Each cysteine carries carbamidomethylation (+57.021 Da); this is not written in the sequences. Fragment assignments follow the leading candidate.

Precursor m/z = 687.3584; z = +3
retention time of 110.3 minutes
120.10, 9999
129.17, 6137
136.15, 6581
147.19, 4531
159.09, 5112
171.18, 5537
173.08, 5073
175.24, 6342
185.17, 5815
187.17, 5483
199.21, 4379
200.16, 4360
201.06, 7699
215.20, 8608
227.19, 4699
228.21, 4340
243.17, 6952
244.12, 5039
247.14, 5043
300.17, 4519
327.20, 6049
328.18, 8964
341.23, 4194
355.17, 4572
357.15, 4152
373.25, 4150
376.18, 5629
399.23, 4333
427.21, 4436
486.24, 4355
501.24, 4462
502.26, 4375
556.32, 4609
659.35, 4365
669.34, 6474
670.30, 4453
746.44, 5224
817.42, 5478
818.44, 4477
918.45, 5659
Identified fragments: y1 (147.19); y3 (376.18); y6 (746.44); y7 (817.42); y8 (918.45); b2 (247.14); b6 (659.35)
Candidate: MDLEGLAELGLTAQEITQK [90%]
Modifications: none
Elemental formula: C88H150N22O32S
Theoretical neutral mass: 2059.0507 Da
Mass error: +1.3 ppm
Intensity explained: 17%

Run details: This sample is of Salmonella phage SPN3US origin. Sample details: material: cells; medium: M9CA medium with glucose. Digest: trypsin. The data come from Orbitrap Fusion Lumos. Low-resolution MS/MS; allow 0.5 m/z on fragment masses.